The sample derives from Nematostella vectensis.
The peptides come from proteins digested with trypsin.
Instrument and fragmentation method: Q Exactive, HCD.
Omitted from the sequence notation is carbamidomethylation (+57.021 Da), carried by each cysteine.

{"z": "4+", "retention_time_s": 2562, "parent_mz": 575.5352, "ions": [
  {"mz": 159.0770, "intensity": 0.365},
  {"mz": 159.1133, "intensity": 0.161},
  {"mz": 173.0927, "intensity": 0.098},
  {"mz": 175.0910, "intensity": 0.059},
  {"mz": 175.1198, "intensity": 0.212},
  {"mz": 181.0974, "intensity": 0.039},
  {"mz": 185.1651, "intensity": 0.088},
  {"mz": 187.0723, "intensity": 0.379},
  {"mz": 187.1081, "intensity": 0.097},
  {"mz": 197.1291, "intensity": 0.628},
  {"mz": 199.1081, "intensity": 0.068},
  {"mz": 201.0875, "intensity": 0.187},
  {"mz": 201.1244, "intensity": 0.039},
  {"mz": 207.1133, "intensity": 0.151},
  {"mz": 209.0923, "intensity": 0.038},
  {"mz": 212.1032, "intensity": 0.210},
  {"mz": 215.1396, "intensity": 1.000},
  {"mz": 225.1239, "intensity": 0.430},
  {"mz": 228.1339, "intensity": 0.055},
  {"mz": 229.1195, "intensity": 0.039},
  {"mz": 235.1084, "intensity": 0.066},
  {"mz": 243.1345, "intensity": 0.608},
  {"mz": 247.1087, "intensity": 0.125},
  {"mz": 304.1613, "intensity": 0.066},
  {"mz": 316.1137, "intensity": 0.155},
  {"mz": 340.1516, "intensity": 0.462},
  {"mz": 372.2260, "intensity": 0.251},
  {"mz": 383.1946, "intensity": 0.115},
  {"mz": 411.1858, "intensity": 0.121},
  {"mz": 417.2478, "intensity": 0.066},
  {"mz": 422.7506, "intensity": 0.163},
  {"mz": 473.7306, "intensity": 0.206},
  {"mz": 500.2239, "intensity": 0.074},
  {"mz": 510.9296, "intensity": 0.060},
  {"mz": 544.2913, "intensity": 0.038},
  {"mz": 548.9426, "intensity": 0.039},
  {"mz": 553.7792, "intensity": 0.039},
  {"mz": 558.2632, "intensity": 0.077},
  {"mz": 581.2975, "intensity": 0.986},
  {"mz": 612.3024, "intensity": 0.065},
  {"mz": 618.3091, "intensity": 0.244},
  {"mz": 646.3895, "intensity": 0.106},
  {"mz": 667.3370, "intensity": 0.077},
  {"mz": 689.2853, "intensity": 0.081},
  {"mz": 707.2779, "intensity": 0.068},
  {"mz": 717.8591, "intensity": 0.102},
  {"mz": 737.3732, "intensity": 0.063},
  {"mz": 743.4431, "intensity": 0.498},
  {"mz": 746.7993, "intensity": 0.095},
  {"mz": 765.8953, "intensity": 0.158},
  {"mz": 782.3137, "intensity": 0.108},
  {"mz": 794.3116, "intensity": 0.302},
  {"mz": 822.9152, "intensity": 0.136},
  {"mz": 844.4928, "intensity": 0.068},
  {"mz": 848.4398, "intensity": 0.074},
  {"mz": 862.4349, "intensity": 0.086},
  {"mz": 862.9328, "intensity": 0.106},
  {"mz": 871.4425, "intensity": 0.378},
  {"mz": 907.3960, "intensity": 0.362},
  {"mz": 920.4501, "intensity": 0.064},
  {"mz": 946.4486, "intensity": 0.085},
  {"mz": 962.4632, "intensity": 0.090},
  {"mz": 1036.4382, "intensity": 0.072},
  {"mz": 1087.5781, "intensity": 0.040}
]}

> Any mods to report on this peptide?
No, none.

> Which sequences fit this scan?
{"ELDAEPNGEEKNETPTKLER": 0.99}

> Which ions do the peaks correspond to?
y1: 175.1198
y2: 304.1613
y3: 417.2478
y5: 646.3895
y6: 743.4431
y6^2: 372.2260
y7: 844.4928
y7^2: 422.7506
y9: 1087.5781
y9^2: 544.2913
y13^2: 765.8953
y13^3: 510.9296
y14^2: 822.9152
y14^3: 548.9426
y15^2: 871.4425
y15^3: 581.2975
b2: 243.1345
y15-H2O^2: 862.4349
y15-NH3^2: 862.9328
b2-H2O: 225.1239
b3-H2O: 340.1516
b4-H2O: 411.1858
a2: 215.1396
int(DA-CO): 159.0770
int(AE-CO): 173.0927
int(TP-H2O): 181.0974
int(DA): 187.0723
int(TP): 199.1081
int(AE): 201.0875
int(LD-CO): 201.1244
int(PN): 212.1032
int(LD): 229.1195
int(DAE): 316.1137

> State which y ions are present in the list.
y1, y2, y3, y5, y6, y7, y9, y13, y14 and y15.

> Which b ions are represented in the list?
b2.

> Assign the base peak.
The ion observed at m/z 215.1396 is a2. It represents the first 2 residues (EL), charge 1+, minus CO.

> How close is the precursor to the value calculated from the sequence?
The expected m/z is 575.5317, making the error +6.1 ppm.